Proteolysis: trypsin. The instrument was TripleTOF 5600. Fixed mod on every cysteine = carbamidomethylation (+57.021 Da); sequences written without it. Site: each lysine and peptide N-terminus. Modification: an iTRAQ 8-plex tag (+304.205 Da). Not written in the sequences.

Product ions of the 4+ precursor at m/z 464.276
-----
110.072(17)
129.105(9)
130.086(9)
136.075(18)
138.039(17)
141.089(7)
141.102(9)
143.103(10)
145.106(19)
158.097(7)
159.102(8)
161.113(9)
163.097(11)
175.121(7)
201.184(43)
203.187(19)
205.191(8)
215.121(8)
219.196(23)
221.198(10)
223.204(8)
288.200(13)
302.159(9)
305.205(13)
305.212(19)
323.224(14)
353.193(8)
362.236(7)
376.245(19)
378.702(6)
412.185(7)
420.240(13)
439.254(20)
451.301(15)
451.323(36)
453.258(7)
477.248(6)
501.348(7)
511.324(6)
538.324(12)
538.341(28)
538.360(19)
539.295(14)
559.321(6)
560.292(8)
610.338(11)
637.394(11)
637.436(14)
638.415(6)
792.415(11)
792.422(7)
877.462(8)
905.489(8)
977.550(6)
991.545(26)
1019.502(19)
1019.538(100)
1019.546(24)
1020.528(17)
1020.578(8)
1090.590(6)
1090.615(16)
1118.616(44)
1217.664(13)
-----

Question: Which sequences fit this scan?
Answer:
* DRESLNVVVSK (confidence 99%)

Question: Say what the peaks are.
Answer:
- y_1, 451.323
- y_2, 538.341
- y_3, 637.436
- b_1, 420.240
- b_3^2+, 353.193
- b_4, 792.415
- b_5, 905.489
- b_5^2+, 453.258
- b_6, 1019.546
- b_7, 1118.616
- b_8, 1217.664
- b_2-17, 559.321
- a_6, 991.545
- a_7, 1090.615
- whole tag, 305.212

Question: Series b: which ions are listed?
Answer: b1, b3, b4, b5, b6, b7 and b8.

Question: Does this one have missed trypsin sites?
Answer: The enzyme failed to cut after R2, giving a count of 1.